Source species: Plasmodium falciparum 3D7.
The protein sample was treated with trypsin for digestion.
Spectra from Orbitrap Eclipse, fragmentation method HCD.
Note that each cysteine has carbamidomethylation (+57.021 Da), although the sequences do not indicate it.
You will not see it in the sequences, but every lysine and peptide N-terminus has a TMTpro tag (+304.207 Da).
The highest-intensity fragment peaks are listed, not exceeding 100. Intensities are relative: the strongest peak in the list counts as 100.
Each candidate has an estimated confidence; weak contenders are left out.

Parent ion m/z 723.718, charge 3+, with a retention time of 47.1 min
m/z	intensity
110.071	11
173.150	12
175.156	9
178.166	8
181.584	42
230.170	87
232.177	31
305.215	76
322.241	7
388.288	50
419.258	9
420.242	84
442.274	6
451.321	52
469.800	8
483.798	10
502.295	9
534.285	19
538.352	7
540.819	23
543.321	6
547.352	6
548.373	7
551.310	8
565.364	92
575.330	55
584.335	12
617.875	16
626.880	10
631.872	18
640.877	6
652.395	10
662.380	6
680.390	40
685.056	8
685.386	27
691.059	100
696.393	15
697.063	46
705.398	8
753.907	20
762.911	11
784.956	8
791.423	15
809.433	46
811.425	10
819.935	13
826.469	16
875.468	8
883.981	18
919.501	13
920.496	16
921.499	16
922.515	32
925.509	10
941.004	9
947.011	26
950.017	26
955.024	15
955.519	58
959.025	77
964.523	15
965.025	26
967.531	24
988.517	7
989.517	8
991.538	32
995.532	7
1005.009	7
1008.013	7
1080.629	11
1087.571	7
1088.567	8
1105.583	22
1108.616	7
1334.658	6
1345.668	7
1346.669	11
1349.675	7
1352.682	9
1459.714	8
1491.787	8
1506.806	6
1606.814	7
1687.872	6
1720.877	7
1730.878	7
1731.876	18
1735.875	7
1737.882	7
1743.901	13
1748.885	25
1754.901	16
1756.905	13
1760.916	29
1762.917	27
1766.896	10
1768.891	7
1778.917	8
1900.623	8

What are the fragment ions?
451.32 (y1), 565.36 (y2), 680.39 (y3), 809.43 (y4), 922.52 (y5), 420.24 (b1), 534.29 (b2), 483.80 (b3(2+)), 1080.63 (b4), 540.82 (b4(2+)), 547.35 (y2-H2O), 662.38 (y3-H2O), 791.42 (y4-H2O), 991.54 (y6-H3PO4), 1105.58 (y7-H3PO4), 826.47 (y9-H3PO4(2+)), 575.33 (b5-H3PO4(2+)), 631.87 (b6-H3PO4(2+)), 696.39 (b7-H3PO4(2+)), 1506.81 (b8-H3PO4), 753.91 (b8-H3PO4(2+)), 691.06 (p-H3PO4(3+)), 305.22 (cleaved tag)

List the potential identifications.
{"DNKNS[Phospho]IEDNK": "99%"}

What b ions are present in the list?
b1, b2, b3 and b4.

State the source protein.
AP2 domain transcription factor AP2-O5, putative (PF3D7_1449500, Q8IKY0), residues 6 to 15.

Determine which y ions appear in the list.
y1, y2, y3, y4 and y5.